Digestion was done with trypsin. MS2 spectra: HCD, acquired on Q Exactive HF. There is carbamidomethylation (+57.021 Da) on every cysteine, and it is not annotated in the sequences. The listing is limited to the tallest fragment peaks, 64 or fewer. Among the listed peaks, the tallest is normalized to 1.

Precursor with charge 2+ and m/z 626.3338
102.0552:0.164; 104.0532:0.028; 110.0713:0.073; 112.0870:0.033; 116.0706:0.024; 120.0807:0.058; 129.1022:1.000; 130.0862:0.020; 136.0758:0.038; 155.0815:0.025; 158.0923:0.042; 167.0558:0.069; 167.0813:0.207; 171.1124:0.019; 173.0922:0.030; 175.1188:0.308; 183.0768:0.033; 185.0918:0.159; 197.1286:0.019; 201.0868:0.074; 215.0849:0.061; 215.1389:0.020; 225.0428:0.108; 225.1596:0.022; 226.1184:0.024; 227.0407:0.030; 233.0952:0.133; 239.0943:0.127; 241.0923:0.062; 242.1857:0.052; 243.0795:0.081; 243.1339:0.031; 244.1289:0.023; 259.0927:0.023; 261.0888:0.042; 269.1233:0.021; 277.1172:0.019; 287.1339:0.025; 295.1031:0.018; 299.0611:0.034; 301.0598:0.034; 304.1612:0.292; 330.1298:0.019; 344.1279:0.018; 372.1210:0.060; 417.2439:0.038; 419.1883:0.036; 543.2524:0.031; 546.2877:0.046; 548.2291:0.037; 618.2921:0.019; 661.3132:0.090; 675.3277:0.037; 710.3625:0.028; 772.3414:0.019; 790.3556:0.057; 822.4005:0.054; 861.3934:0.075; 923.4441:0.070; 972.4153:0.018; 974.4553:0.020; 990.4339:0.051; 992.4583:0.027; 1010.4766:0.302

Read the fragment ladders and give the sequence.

Neutral precursor mass: 1250.653 Da, from m/z 626.3338 at charge 2+.

y ions in order from the C-terminus, measured from water plus a proton (19.018):
y1 175.1188: +156.1010 = R
y2 304.1612: +129.0424 = E
y3 417.2439: +113.0827 = L/I
y4 546.2877: +129.0438 = E
y5 675.3277: +129.0400 = E
y6 822.4005: +147.0728 = F
y7 923.4441: +101.0436 = T
y8 1010.4766: +87.0325 = S
From the end of the y ladder to the whole peptide (MH+): 241.18 = a gap, perhaps K + L/I

From these steps alone: (241.18 Da)STFEELER. Each L may be isoleucine.

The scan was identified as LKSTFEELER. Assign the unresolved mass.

241.18 = LK (calculated 241.179)
Its calculated mass is 1250.651 Da, and the precursor gives 1250.653.

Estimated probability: 0.99
Assigned peaks: 102.0552: imm. E | 112.0870: imm. R-NH3 | 120.0807: imm. F | 158.0923: y1-NH3+ | 175.1188: y1+ | 225.1596: b2-NH3+ | 242.1857: b2+ | 287.1339: y2-NH3+ | 304.1612: y2+ | 417.2439: y3+ | 546.2877: y4+ | 675.3277: y5+ | 822.4005: y6+ | 923.4441: y7+ | 992.4583: y8-H2O+ | 1010.4766: y8+
Likely also present: EMEAELEDER (2+, m/z 625.76): 261.0888: b2+ | 419.1883: y3+ | 548.2291: y4+ | 661.3132: y5+ | 790.3556: y6+ | 861.3934: y7+ | 990.4339: y8+